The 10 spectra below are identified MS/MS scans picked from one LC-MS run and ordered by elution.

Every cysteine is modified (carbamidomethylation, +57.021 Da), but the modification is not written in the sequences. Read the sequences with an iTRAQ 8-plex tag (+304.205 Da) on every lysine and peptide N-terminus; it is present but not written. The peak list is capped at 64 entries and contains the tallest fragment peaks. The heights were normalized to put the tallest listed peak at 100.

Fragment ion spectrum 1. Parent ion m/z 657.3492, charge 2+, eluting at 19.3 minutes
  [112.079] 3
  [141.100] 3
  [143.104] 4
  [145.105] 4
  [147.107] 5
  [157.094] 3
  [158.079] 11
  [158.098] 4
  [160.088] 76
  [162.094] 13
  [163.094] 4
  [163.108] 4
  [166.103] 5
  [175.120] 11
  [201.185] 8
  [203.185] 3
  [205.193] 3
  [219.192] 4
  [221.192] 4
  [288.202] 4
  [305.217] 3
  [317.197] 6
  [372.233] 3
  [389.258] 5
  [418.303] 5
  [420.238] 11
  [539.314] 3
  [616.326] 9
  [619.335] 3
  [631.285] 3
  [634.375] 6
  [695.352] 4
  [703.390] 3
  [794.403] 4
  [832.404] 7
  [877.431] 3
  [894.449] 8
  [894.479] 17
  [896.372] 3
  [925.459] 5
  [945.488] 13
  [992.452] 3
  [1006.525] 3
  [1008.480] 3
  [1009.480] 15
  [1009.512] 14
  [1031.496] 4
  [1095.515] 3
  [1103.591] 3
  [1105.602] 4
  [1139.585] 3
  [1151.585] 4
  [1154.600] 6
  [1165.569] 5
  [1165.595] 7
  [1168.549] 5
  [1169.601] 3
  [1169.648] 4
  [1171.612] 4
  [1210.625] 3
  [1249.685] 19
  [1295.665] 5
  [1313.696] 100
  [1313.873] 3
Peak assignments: 175.120 y1 | 288.202 y2 | 389.258 y3 | 619.335 y5 | 894.479 y7 | 420.238 b1 | 925.459 b5 | 1139.585 b7 | 877.431 y7-NH3 | 1008.480 b6-H2O | 1009.480 b6-NH3 | 539.314 a2 | 1313.696 precursor
Peptide: DFQTETIR (99%)
Mass error: -6.9 ppm
Intensity explained: 35%
Protein: UBX domain-containing protein 7 (Ubxn7, G5E8R8)
Observed mass: 1312.684 Da

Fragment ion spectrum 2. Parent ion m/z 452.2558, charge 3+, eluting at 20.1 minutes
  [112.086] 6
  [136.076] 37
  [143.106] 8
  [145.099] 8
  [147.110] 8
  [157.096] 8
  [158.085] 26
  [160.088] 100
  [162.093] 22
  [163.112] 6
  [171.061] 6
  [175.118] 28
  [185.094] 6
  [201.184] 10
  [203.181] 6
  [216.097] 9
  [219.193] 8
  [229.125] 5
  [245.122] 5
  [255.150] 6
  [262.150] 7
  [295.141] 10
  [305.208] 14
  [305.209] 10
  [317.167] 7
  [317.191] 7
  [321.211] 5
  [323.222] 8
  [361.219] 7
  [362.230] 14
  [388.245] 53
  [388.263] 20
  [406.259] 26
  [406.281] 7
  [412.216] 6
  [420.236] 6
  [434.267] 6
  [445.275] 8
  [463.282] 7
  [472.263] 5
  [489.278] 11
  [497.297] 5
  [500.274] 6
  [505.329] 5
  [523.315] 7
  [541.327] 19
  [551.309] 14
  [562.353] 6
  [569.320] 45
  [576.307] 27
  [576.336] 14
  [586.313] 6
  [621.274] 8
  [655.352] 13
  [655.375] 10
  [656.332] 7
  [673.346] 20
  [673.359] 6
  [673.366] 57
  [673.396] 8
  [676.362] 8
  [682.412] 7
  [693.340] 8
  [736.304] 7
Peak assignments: 175.118 y1 | 262.150 y2 | 361.219 y3 | 489.278 y4 | 576.307 y5 | 673.366 y6 | 406.259 b1 | 569.320 b2 | 682.412 b3 | 245.122 y2-NH3 | 655.352 y6-H2O | 656.332 y6-NH3 | 551.309 b2-H2O | 541.327 a2 | 412.216 internal PSQV | 112.086 immonium R-NH3 | 136.076 immonium Y | 305.209 cleaved tag
Peptide: TYLPSQVSR (99%)
Mass error: -7.6 ppm
Intensity explained: 38%
Protein: Coatomer subunit beta' (Copb2, O55029)
Observed mass: 1353.746 Da

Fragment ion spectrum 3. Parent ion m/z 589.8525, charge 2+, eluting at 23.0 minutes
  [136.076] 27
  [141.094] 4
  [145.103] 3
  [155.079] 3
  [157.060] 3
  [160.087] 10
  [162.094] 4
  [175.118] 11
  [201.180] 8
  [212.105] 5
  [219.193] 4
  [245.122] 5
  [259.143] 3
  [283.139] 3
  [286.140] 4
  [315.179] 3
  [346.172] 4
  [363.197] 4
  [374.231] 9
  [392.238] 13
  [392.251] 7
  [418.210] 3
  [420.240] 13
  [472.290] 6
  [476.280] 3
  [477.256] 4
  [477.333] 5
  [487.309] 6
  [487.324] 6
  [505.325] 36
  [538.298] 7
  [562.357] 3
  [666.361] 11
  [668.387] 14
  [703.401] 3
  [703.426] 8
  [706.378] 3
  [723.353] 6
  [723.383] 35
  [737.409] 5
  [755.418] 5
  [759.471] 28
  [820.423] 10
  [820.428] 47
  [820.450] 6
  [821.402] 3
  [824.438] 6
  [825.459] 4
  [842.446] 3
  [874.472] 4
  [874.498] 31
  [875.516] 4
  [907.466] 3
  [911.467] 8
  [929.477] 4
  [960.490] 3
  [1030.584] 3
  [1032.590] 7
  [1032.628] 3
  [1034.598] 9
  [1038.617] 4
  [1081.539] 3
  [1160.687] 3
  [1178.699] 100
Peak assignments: 175.118 y1 | 363.197 y3 | 476.280 y4 | 759.471 y7 | 420.240 b1 | 477.256 b2 | 703.426 b4 | 245.122 y2-NH3 | 346.172 y3-NH3 | 1178.699 precursor
Peptide: DGLILTSR (90%)
Mass error: -5.8 ppm
Intensity explained: 29%
Protein: Parkinson disease protein 7 homolog (Park7, Q99LX0)
Observed mass: 1177.690 Da

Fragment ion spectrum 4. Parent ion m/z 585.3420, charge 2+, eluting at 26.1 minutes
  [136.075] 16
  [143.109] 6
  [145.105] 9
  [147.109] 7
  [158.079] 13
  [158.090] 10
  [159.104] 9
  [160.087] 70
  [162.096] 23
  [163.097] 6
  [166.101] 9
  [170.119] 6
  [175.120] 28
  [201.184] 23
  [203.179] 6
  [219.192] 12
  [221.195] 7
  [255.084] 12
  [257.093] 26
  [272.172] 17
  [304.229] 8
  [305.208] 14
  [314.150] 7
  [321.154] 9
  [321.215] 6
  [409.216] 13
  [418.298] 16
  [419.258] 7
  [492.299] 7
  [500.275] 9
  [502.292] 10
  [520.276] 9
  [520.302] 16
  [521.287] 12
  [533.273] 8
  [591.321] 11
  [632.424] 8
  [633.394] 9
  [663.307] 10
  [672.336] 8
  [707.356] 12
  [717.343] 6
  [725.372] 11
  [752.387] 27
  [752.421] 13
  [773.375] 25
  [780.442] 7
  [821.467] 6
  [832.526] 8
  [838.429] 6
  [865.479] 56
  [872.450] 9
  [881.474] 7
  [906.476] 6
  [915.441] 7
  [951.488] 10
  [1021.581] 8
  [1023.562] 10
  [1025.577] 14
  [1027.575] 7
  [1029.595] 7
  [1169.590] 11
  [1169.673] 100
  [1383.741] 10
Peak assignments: 175.120 y1 | 409.216 y3 | 752.387 y6 | 418.298 b1 | 632.424 b3 | 158.090 y1-NH3 | 321.154 y2-NH3 | 1169.673 precursor | 136.075 immonium Y | 305.208 cleaved tag
Peptide: LTIEAYR (90%)
Mass error: -5.5 ppm
Intensity explained: 27%
Protein: Dystonin (Dst, Q91ZU6)
Observed mass: 1168.669 Da

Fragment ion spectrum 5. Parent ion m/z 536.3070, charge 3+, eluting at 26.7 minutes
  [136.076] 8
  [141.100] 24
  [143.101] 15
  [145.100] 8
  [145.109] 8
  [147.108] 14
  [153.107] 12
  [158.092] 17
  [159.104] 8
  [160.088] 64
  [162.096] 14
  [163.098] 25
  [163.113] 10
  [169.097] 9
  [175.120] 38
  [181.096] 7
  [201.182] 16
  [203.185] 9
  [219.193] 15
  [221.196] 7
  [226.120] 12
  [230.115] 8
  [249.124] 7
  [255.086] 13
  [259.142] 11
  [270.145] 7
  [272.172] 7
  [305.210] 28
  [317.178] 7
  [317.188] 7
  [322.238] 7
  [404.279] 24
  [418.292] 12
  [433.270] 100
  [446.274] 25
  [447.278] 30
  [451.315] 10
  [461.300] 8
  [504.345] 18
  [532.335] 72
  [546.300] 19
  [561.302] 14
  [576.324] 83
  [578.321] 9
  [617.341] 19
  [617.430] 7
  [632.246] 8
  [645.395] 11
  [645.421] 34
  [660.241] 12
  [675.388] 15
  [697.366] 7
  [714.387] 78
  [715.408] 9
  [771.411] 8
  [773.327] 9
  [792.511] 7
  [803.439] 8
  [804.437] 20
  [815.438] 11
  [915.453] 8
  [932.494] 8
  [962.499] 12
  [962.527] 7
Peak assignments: 175.120 y1 | 317.188 y3 | 546.300 y5 | 617.341 y6 | 714.387 y7 | 815.438 y8 | 962.499 y9 | 433.270 b1 | 532.335 b2 | 645.421 b3 | 158.092 y1-NH3 | 697.366 y7-NH3 | 504.345 a2 | 617.430 a3 | 270.145 internal TPA | 305.210 cleaved tag
Peptide: QVLFTPATQAAR (99%)
Mass error: -9.6 ppm
Intensity explained: 41%
Protein: E3 ubiquitin-protein ligase UBR4 (Ubr4, A2AN08)
Observed mass: 1605.899 Da

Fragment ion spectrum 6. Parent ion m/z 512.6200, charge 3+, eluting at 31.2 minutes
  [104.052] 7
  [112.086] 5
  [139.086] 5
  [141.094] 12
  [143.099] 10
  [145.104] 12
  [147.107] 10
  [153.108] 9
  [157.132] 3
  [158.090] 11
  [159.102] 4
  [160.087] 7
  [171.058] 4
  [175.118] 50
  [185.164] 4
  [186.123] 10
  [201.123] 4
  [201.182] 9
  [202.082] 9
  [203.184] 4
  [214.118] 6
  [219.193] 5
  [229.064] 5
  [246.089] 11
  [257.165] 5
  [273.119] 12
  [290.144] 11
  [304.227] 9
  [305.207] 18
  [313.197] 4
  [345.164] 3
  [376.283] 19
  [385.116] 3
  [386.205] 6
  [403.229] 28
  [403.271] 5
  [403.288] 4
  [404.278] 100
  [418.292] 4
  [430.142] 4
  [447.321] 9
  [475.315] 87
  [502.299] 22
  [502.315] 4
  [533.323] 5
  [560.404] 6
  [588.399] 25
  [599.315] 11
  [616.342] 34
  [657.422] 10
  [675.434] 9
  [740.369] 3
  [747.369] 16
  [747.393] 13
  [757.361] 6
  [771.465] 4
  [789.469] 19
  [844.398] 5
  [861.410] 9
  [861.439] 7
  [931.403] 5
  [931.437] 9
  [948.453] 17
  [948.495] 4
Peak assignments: 175.118 y1 | 290.144 y2 | 403.229 y3 | 502.299 y4 | 616.342 y5 | 747.393 y6 | 861.439 y7 | 948.453 y8 | 404.278 b1 | 475.315 b2 | 588.399 b3 | 675.434 b4 | 789.469 b5 | 158.090 y1-NH3 | 273.119 y2-NH3 | 386.205 y3-NH3 | 599.315 y5-NH3 | 844.398 y7-NH3 | 931.437 y8-NH3 | 657.422 b4-H2O | 771.465 b5-H2O | 376.283 a1 | 447.321 a2 | 560.404 a3 | 186.123 internal NV-CO | 201.123 internal LS | 202.082 internal SN | 214.118 internal NV | 246.089 internal NM | 104.052 immonium M | 112.086 immonium R-NH3
Peptide: VALSNMNVIDR (99%)
Mass error: -4.1 ppm
Intensity explained: 73%
Protein: Puromycin-sensitive aminopeptidase (Npepps, Q11011)
Observed mass: 1534.838 Da

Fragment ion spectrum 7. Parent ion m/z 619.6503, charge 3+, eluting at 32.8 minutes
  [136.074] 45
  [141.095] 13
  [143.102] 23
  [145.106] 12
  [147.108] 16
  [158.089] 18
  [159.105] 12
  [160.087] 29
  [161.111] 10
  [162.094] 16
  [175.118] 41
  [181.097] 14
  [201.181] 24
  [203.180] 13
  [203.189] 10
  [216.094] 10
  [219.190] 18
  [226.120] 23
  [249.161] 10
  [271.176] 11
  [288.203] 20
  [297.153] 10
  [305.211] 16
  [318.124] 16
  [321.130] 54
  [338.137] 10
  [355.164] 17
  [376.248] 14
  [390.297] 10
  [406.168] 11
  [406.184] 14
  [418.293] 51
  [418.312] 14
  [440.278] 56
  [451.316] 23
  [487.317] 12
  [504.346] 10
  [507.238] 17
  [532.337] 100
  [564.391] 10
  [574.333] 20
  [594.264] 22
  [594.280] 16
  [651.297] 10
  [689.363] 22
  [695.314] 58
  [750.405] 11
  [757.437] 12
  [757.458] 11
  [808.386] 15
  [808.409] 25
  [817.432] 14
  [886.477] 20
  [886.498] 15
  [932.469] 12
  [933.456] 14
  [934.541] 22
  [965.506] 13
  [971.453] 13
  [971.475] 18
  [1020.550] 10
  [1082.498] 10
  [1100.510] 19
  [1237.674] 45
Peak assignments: 175.118 y1 | 406.184 y3 | 507.238 y4 | 594.264 y5 | 695.314 y6 | 808.409 y7 | 971.453 y8 | 1100.510 y9 | 418.293 b1 | 532.337 b2 | 757.458 b4 | 886.498 b5 | 158.089 y1-NH3 | 318.124 y2-NH3 | 1082.498 y9-H2O | 390.297 a1 | 504.346 a2 | 355.164 internal PQE | 136.074 immonium Y | 305.211 cleaved tag
Peptide: LNPQEYLTSTACR (99%)
Mass error: -6.1 ppm
Intensity explained: 41%
Observed mass: 1855.929 Da

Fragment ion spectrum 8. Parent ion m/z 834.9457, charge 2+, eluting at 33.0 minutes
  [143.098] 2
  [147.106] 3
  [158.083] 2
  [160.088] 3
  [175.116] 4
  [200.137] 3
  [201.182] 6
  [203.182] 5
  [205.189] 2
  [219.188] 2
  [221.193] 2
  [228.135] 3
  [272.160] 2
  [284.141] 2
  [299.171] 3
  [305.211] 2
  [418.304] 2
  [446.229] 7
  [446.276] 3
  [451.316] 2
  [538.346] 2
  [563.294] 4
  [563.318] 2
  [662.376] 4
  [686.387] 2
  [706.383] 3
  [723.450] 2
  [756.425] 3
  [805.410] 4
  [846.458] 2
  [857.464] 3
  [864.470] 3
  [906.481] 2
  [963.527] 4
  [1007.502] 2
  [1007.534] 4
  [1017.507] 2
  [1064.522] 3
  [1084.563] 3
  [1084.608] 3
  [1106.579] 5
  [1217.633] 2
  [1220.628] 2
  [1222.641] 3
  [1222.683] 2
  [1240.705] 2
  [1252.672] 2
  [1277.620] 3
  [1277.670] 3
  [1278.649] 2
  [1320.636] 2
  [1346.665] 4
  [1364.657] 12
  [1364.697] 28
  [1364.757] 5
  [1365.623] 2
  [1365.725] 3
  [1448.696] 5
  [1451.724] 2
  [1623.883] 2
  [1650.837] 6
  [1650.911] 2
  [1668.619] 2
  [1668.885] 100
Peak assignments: 175.116 y1 | 446.276 y4 | 805.410 y7 | 906.481 y8 | 1007.534 y9 | 1106.579 y10 | 1220.628 y11 | 1277.670 y12 | 563.318 b3 | 662.376 b4 | 864.470 b6 | 963.527 b7 | 846.458 b6-H2O | 1668.885 precursor | 305.211 cleaved tag
Peptide: SGNVTTVMETIGR (90%)
Mass error: -3.0 ppm
Intensity explained: 45%
Protein: Complex I assembly factor ACAD9, mitochondrial (Acad9, Q8JZN5)
Observed mass: 1667.877 Da

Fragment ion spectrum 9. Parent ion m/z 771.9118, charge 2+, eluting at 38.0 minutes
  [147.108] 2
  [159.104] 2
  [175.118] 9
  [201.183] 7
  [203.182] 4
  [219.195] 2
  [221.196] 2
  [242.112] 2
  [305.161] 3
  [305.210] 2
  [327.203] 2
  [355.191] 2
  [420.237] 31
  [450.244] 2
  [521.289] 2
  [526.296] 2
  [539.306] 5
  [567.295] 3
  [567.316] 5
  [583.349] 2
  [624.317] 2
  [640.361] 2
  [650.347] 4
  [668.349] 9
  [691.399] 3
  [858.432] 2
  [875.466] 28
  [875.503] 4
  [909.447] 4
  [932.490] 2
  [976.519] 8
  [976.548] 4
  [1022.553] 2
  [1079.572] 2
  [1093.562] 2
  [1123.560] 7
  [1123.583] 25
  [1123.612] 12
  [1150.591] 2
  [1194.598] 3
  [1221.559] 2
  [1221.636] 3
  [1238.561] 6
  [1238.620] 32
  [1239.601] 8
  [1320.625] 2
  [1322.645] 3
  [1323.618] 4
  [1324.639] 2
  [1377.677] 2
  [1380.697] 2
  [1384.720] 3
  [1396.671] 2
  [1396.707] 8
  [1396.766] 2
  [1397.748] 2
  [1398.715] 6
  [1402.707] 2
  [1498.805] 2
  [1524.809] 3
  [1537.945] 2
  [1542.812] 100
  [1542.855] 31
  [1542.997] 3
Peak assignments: 175.118 y1 | 450.244 y4 | 521.289 y5 | 691.399 y7 | 875.466 y9 | 976.519 y10 | 1123.583 y11 | 420.237 b1 | 567.316 b2 | 668.349 b3 | 909.447 b6 | 1022.553 b7 | 1093.562 b8 | 1150.591 b9 | 1221.636 b10 | 305.161 y2-NH3 | 858.432 y9-NH3 | 650.347 b3-H2O | 539.306 a2 | 640.361 a3 | 1542.812 precursor | 242.112 internal PSG | 305.210 cleaved tag
Peptide: DFTPSGIAGAFR (99%)
Mass error: -3.5 ppm
Intensity explained: 56%
Protein: ATP synthase F(0) complex subunit f, mitochondrial (Atp5mf, P56135)
Observed mass: 1541.809 Da

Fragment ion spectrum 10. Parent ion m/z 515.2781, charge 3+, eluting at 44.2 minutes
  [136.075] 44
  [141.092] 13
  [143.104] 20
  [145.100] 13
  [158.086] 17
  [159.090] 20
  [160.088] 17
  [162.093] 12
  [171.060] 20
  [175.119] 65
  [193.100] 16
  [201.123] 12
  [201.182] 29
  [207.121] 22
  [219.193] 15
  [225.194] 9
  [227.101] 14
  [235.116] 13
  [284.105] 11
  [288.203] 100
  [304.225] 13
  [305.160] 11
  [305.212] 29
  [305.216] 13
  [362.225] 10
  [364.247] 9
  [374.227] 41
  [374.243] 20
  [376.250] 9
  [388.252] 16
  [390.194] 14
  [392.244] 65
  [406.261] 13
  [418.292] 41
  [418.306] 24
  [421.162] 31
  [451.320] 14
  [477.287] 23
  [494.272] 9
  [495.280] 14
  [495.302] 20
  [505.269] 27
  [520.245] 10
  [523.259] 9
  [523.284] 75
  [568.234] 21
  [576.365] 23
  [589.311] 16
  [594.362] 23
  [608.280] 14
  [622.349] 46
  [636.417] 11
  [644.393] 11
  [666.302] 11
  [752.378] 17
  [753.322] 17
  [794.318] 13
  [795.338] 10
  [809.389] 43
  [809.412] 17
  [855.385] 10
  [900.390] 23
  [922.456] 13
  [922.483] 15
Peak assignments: 175.119 y1 | 288.203 y2 | 589.311 y4 | 752.378 y5 | 809.389 y6 | 922.483 y7 | 392.244 b1 | 523.284 b2 | 622.349 b3 | 505.269 b2-H2O | 364.247 a1 | 594.362 a3 | 136.075 immonium Y | 159.090 immonium W | 305.212 cleaved tag
Peptide: SMVLGYWDIR (99%)
Mass error: -3.0 ppm
Intensity explained: 43%
Protein: Glutathione S-transferase Mu 5 (Gstm5, P48774)
Observed mass: 1542.812 Da

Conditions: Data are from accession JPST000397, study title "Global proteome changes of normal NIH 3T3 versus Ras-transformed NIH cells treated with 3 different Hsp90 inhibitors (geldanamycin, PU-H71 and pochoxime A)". The sample was obtained from Mus musculus. Cell pellets after 24 h inhibitor or DMSO treatment; tryptic digestion, iTRAQ 8-plex labelling, peptide fractionation, LC-MS/MS on TripleTOF 5600, quantification with ProteinPilot. Recorded for this sample: material: cultured fibroblast cells; time: 24 h treatment; medium: DMEM with 10% fetal bovine serum; mixed in run: normal NIH-3T3 and Ras-transformed NIH-3T3 cells treated with vehicle (DMSO), geldanamycin, PU-H71 or pochoxime A. The protein sample was treated with trypsin for digestion. The mass spectrometer used for acquisition was TripleTOF 5600.